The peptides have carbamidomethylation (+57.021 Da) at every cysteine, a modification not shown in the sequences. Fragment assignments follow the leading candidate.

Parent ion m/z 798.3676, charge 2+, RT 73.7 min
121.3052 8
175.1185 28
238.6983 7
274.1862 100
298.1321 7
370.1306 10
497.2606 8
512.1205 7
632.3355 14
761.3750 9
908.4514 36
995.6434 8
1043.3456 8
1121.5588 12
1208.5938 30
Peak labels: y1 at 175.1185 | y2 at 274.1862 | y5 at 632.3355 | y6 at 761.3750 | y7 at 908.4514 | y9 at 1121.5588 | y10 at 1208.5938 | b4-H2O at 370.1306
Rank 1: GSNESNVFEDKDVR (99%)
Elemental formula: C65H102N20O27 | Share of listed intensity explained: 82% | Bonds covered: 7 of 13 | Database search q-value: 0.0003 | Source protein: peptidylprolyl isomerase (TRIADDRAFT_51478, B3RJB5) | Location: 169-182 | Measured neutral mass: 1594.721 Da | Order taken from the database: G1-E4, N6-V7, D10-D12

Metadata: Source organism: Trichoplax sp. H2. Sample conditions: material: whole animals. The proteins underwent trypsin digestion. Which instrument and fragmentation? Q Exactive and HCD.